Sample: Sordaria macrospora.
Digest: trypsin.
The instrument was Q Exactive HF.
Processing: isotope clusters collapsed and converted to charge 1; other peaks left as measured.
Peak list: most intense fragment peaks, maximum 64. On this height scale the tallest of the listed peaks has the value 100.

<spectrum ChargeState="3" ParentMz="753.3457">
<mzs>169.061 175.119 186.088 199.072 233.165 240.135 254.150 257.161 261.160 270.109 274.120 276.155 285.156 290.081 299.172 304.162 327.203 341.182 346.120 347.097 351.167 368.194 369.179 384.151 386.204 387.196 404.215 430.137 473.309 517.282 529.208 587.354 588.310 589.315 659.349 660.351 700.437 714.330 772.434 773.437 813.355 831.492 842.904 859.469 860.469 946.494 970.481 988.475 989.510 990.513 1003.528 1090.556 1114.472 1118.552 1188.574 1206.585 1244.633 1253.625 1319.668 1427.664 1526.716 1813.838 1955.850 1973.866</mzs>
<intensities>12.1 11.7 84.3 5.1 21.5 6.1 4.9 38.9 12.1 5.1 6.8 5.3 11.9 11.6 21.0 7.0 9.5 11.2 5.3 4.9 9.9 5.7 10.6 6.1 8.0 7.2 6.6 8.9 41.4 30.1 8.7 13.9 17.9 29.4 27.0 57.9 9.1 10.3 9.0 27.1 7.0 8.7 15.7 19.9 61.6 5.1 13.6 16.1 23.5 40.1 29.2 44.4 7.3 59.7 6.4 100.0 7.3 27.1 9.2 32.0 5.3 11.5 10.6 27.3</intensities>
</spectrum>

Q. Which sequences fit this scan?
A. AGGVC[Carbamidomethyl]EGTVC[Propionamide]YSGDMLNPTKK (probable, 90%)

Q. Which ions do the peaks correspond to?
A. 473.309 y4, 587.354 y5, 700.437 y6, 831.492 y7, 946.494 y8, 1003.528 y9, 1090.556 y10, 1253.625 y11, 1427.664 y12, 714.330 y12(2+), 1526.716 y13, 842.904 y15(2+), 1813.838 y16, 1973.866 y17, 186.088 b3, 285.156 b4, 1955.850 y17-H2O, 813.355 b9-H2O, 257.161 a4, 327.203 internal-PTK

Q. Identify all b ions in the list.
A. b3 and b4.

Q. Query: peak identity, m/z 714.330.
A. That peak, m/z 714.330, is y12(2+): the last 12 residues (CYSGDMLNPTKK), charge 2+.